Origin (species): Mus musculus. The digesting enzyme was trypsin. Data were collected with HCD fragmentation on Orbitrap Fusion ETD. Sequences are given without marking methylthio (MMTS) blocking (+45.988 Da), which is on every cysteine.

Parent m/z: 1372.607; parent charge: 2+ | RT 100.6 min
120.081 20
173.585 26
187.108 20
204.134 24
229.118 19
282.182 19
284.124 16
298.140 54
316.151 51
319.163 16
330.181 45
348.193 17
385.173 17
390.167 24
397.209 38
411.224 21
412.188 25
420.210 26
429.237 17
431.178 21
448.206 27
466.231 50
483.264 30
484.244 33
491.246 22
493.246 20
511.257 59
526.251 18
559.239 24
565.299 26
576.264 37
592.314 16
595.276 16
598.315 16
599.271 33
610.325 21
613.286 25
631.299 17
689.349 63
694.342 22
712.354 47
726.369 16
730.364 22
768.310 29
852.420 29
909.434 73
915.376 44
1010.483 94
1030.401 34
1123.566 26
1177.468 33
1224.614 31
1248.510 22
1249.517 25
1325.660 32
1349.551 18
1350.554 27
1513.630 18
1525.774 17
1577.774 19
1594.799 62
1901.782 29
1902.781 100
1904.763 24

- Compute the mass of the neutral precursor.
  A neutral mass of 2743.199 Da follows from (m/z − 1.00728) × 2.

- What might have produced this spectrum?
  LDSVESVLPYEYTAFDFCQASEGK
Probability correct: 99%
Other contenders: none

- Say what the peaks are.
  {"y2": 204.134, "y4": 420.210, "y5": 491.246, "y7": 768.310, "y8": 915.376, "y9": 1030.401, "y10": 1177.468, "y11": 1248.510, "y12": 1349.551, "y16": 1901.782, "b2": 229.118, "b3": 316.151, "b6": 631.299, "b7": 730.364, "y2-NH3": 187.108, "b3-H2O": 298.140, "b4-H2O": 397.209, "b5-H2O": 526.251, "b6-H2O": 613.286, "b7-H2O": 712.354, "internal PYE": 390.167, "internal ESVL": 429.237, "internal DSVE": 431.178, "immonium F": 120.081, "y11 13C": 1249.517, "y12 13C": 1350.554}

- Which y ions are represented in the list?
  y2, y4, y5, y7, y8, y9, y10, y11, y12 and y16.

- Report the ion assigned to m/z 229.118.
  The peak at m/z 229.118 is b2: the first 2 residues (LD), charge 1+.

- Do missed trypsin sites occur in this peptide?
  None present.

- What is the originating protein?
  Transmembrane 9 superfamily member 2 (Tm9sf2, P58021), residues 66 to 89.